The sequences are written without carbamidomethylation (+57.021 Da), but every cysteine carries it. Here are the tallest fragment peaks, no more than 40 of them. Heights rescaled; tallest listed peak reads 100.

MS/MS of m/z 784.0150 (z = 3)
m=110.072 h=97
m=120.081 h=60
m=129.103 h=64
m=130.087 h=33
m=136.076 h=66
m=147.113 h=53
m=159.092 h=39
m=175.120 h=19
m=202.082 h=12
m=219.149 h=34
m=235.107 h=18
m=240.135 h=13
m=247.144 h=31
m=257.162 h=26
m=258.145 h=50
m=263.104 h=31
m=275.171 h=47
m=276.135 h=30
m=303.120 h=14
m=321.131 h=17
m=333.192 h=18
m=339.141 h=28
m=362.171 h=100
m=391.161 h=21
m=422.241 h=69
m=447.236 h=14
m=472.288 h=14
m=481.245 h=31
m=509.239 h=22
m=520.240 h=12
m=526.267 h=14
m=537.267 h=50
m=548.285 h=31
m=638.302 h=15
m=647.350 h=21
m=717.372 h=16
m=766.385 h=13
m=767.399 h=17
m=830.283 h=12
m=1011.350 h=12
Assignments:
  110.072 imm H
  120.081 imm F
  129.103 y1-H2O+
  130.087 y1-NH3+
  136.076 imm Y
  147.113 y1+
  159.092 imm W
  202.082 b2+
  321.131 b3-H2O+
  333.192 y2+
  339.141 b3+
  447.236 y3+
  548.285 y4+
  647.350 y5+
  830.283 b7-H2O+
Sequences that fit:
1. NSHFCDSYVDNNLHVTNWK, very likely, 90%
Modifications: only the fixed ones; Molecular formula: C102H144N30O33S; Precursor mass error: -0.0 ppm; Share of listed intensity explained: 44%; Bond coverage: 7 of 18; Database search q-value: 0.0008; Precursor neutral mass: 2349.023 Da; Residues whose order the peaks leave open: N1-S2, F4-H14

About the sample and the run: Species listed for the study: Spodoptera frugiperda and Trichoplusia ni. Experimental condition: strain: Sf21; material: cells; extract: tryptic peptides, high pH reversed-phase prefractionated; method: MaxQuant Andromeda peak list, HCD FTMS. Cleavage enzyme: trypsin. These are deconvoluted peaks, so an ion of higher charge, the precursor included, can appear at its 1+ m/z.